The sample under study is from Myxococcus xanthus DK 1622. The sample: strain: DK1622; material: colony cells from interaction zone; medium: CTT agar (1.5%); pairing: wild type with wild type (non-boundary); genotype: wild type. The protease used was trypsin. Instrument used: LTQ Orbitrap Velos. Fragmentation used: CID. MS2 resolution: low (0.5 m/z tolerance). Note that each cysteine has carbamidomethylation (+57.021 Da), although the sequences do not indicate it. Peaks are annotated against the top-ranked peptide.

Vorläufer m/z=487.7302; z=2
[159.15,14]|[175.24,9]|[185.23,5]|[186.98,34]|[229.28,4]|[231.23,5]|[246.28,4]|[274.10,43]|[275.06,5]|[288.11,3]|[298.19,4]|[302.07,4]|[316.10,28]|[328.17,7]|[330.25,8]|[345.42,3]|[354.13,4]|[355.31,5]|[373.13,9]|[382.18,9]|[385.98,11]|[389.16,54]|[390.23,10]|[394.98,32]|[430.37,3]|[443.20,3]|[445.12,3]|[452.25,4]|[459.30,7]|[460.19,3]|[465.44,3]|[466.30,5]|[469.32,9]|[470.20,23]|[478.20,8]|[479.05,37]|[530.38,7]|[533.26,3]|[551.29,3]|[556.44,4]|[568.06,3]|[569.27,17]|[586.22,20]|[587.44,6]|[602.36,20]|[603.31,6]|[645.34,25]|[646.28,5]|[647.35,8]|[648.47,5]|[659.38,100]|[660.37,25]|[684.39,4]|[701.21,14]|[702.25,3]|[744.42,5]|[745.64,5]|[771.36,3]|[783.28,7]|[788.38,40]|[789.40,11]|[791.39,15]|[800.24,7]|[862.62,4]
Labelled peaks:
175.24 → y1
274.10 → y2
389.16 → y3
602.36 → y5
659.38 → y6
788.38 → y7
394.98 → y7(2+)
186.98 → b2
316.10 → b3
373.13 → b4
586.22 → b6
701.21 → b7
800.24 → b8
771.36 → y7-17
298.19 → b3-18
569.27 → b6-17
783.28 → b8-17
159.15 → a2
288.11 → a3
470.20 → b5-17 or y4-18
479.05 → prec-18(2+)
390.23 → y3 M+1
603.31 → y5 M+1
660.37 → y6 M+1
702.25 → b7 M+1
789.40 → y7 M+1
Possible identities:
#1 DAEGNVDVR (prob. 0.99)
Modified residues: none; Formula: C38H63N13O17; Monoisotopic mass: 973.4465 Da; Error: -0.7 ppm; Matched intensity: 72%; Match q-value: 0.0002; Protein's organism: Myxococcus xanthus; Measured neutral mass: 973.446 Da; Residues the ladder does not order: D1-A2, N5-V6